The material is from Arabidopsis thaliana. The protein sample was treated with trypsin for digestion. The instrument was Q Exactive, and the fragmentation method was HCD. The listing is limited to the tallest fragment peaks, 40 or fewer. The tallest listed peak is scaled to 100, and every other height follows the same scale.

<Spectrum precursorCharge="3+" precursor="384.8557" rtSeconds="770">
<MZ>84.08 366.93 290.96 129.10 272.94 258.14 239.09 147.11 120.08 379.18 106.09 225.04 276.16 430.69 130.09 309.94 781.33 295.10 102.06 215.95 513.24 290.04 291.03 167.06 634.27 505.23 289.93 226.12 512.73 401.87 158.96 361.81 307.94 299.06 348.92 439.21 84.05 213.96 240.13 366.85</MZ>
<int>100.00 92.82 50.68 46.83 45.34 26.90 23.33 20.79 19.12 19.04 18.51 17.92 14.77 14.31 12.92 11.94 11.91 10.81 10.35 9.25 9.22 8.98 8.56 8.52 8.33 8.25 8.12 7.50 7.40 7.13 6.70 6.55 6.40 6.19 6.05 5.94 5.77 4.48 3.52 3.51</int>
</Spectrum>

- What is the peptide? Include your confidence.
  KDKFENDEK
ID confidence: 99%
Other possibilities: nothing close

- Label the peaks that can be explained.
  147.11: y1+, 276.16: y2+, 505.23: y4+, 634.27: y5+, 781.33: y6+, 512.73: y8++, 439.21: b7++, 129.10: y1-H2O+, 130.09: y1-NH3+, 258.14: y2-H2O+, 226.12: b2-H2O+, 430.69: b7-NH3++, 379.18: prec-NH3+++, 84.05: imm E-H2O, 84.08: imm K-NH3, 102.06: imm E, 120.08: imm F, 513.24: y8++ isotope

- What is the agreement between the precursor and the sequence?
  Referenced to the computed m/z of 384.8559, the error is -0.5 ppm.

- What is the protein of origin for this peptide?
  Small ribosomal subunit protein bTHXc (RPS31, O80439), residues 98 to 106 (other genes whose proteins hold it: 2).

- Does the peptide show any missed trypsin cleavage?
  n = 2; after K1 and K3.